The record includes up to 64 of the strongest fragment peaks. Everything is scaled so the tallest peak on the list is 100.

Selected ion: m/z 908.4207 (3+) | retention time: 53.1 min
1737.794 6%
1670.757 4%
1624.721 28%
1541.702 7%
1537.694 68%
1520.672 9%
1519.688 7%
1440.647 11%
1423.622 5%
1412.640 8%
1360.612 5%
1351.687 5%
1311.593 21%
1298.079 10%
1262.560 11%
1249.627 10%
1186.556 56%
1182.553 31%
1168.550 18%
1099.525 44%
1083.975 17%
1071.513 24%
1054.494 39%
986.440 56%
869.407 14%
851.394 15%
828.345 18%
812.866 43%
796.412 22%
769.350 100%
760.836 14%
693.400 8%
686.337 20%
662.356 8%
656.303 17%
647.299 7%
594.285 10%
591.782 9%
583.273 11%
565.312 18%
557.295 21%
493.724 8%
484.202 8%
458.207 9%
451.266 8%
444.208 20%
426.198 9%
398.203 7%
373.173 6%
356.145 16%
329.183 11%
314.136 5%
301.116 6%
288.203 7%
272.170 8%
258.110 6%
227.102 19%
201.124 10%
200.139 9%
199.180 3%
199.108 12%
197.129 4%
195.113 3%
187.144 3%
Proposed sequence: KAEDIENDALSPEEQEECKNYLR [firm]
Modified residues: none | Calculated monoisotopic mass: 2722.2392 Da | Bond coverage: 19 of 22 | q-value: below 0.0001 | Source protein: E3 SUMO-protein ligase RanBP2 (Ranbp2, Q9ERU9) | Neutral mass: 2722.240 Da | Order taken from the database: N7-D8, L22-R23
Matched peaks:
y2: 288.203
y3: 451.266
y4: 565.312
y5: 693.400
y6: 796.412
y8: 1054.494
y9: 1182.553
y9++: 591.782
y10: 1311.593
y10++: 656.303
y11: 1440.647
y12: 1537.694
y12++: 769.350
y13: 1624.721
y13++: 812.866
y14: 1737.794
y14++: 869.407
y18++: 1083.975
y21++: 1262.560
y22++: 1298.079
b2: 200.139
b3: 329.183
b4: 444.208
b5: 557.295
b6: 686.337
b8++: 458.207
b9: 986.440
b9++: 493.724
b10: 1099.525
b11: 1186.556
b13: 1412.640
b14: 1541.702
y9-NH3++: 583.273
y10-H2O++: 647.299
y11-NH3: 1423.622
y12-H2O: 1519.688
y12-NH3: 1520.672
y12-NH3++: 760.836
b4-H2O: 426.198
b11-H2O: 1168.550
internal-PE-CO: 199.108
internal-LS: 201.124
internal-PE: 227.102
internal-EQ: 258.110
internal-NDA: 301.116
internal-SPE: 314.136
internal-PEE: 356.145
internal-PEEQ: 484.202

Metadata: Sampled organism(s): Mus musculus. Sample conditions: material: nuclear extract; extract: GFP-trap immunoprecipitate. The proteins underwent trypsin digestion. Instrument: Q Exactive HF-X (fragmentation by HCD).